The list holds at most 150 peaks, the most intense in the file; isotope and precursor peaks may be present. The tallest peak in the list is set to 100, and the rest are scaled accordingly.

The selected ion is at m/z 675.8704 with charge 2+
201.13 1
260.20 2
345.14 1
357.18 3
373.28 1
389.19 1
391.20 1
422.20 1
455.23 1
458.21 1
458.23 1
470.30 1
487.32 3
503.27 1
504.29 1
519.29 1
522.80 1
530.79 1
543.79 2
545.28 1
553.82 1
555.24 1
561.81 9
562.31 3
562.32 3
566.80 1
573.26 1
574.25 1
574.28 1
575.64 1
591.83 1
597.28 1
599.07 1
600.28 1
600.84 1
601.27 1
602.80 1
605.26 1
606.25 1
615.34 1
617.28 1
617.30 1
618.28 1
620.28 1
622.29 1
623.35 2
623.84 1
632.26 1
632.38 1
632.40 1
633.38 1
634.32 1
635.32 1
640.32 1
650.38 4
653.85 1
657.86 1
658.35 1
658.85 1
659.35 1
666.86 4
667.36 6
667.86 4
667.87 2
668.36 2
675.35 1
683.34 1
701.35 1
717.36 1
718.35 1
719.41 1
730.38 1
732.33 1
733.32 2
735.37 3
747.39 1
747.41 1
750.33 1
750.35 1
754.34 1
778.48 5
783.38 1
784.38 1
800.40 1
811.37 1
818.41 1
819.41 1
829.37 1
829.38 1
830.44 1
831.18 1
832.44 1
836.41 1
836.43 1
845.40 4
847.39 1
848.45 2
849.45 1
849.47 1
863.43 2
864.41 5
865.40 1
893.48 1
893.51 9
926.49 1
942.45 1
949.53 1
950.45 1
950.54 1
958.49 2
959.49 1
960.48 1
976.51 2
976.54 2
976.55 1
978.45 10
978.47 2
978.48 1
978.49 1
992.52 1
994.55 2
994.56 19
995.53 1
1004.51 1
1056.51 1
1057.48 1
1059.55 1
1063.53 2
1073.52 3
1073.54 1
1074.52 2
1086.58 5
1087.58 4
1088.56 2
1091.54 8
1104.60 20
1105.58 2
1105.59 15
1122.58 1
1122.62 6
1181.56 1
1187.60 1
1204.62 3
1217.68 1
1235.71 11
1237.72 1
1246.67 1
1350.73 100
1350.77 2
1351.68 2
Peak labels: 201.13: a2 | 260.20: y2 | 345.14: int QTD | 357.18: b3 | 373.28: y3 | 391.20: int YNL | 458.23: b4 | 470.30: y4-NH3 | 487.32: y4 | 555.24: b5-H2O | 561.81: y9 2+ | 562.31: y9 2+ M+1 | 573.26: b5 | 650.38: y5 | 666.86: parent-H2O 2+ | 667.36: parent-NH3 2+ | 667.86: parent-NH3 2+ M+1 | 668.36: parent-NH3 2+ M+2 | 683.34: b6-H2O | 701.35: b6 | 778.48: y6 | 836.41: a7 | 847.39: b7-NH3 | 864.41: b7 | 893.51: y7 | 976.54: y8-H2O | 978.45: b8 | 994.56: y8 | 1091.54: b9 | 1122.62: y9 | 1187.60: b10-NH3 | 1204.62: b10 | 1217.68: y10-H2O | 1235.71: y10 | 1350.73: parent
What it could be:
#1 DLQTDKYNLLK (prob. 0.99)
Formula: C60H99N15O20
Calculated monoisotopic mass: 1349.7191 Da
Bond coverage: 10 of 10
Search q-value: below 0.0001
Observed mass: 1349.726 Da
Stretches of unproven order: none

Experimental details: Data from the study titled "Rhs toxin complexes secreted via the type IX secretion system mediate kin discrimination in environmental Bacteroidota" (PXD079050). The analysed material came from Chryseobacterium nematophagum. Recorded for this sample: material: culture supernatant (secreted proteins); time: overnight culture; extract: TCA precipitation. Protease used: trypsin. Instrument: timsTOF HT.